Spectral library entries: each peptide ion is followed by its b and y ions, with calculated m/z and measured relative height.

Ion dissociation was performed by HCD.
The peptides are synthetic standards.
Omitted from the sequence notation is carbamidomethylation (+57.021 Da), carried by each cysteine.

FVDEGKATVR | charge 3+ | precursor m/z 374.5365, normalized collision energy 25
175.119 5 y1
247.144 7 b2
274.187 2 y2
287.687 2 y5^2+
316.198 20 y6^2+
362.171 2 b3
375.235 11 y3
380.719 20 y7^2+
438.233 100 y8^2+
446.272 29 y4
487.767 54 y9^2+
574.367 3 y5
631.389 13 y6
760.431 3 y7
875.458 2 y8

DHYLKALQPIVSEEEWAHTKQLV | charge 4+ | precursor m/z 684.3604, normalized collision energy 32
118.086 14 y1
231.170 21 y2
253.093 100 b2
356.194 2 b9^3+
359.229 7 y3
363.219 9 y6^2+
364.690 3 b6^2+
398.737 4 y7^2+
416.156 47 b3
421.232 10 b7^2+
485.261 12 b8^2+
487.324 9 y4
491.777 5 y8^2+
529.241 26 b4
533.788 21 b9^2+
588.372 10 y5
590.330 14 b10^2+
620.820 3 y10^2+
639.864 9 b11^2+
657.336 7 b5
683.380 3 b12^2+
685.341 11 y11^2+
725.430 16 y6
728.373 11 b6
728.857 13 y12^2+
747.901 2 b13^2+
778.391 17 y13^2+
796.468 10 y7
812.422 4 b14^2+
834.933 4 y14^2+
835.424 4 b21^3+
841.457 9 b7
876.944 3 b15^2+
883.460 18 y15^2+
969.515 14 b8
982.547 5 y8
1111.589 2 y9
1124.555 2 b19^2+

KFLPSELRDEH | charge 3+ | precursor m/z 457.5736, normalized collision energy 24
156.077 14 y1
276.171 4 b2
285.119 11 y2
335.169 25 y5^2+
389.255 5 b3
443.207 2 y7^2+
491.733 100 y8^2+
543.801 20 b9^2+
548.275 49 y9^2+
608.322 10 b10^2+
621.809 45 y10^2+
669.331 1 y5
702.382 5 b6
885.406 2 y7
982.459 11 y8